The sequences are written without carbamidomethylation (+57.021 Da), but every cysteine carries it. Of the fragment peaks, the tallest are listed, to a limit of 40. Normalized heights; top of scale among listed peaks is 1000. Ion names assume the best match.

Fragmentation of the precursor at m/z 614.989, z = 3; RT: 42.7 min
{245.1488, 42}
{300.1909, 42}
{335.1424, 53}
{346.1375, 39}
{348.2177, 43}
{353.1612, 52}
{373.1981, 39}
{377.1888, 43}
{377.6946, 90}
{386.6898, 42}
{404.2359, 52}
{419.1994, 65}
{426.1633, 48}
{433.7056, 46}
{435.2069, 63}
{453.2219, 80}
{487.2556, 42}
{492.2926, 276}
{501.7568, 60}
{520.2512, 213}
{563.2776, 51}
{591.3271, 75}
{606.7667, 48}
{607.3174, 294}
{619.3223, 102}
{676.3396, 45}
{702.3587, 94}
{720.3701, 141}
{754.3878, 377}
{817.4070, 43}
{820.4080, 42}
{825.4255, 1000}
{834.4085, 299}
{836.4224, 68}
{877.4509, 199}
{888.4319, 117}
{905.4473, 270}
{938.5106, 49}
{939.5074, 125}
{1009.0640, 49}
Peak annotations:
825.4255	y7
754.3878	y6
834.4085	b7
607.3174	y5
492.2926	y4
905.4473	b8
520.2512	b4
877.4509	a8
720.3701	b6
888.4319	b8-NH3
619.3223	b5
702.3587	b6-H2O
377.6946	y6 2+
453.2219	b8 2+
591.3271	a5
419.1994	b3
404.2359	y3-NH3
938.5106	y8
676.3396	b12 2+
Best candidate: RFDTVTNALAFDAFVR (confidence 0.99)
PTMs: none | Calculated mass: 1841.9424 Da | Explained intensity: 78% | From protein: 2-polyprenyl-6-methoxyphenol hydroxylase (CCNA_00106, A0A0H3C4H9) | Protein's organism: Caulobacter vibrioides | Precursor neutral mass: 1841.945 Da | Stretches of unproven order: R1-D3, A13-R16

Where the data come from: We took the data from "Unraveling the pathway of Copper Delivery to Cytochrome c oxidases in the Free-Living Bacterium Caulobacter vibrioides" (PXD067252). The sample is from Caulobacter vibrioides NA1000. Experimental condition: strain: NA1000; material: whole cells. Digested with trypsin. Note that the instrument was timsTOF Pro.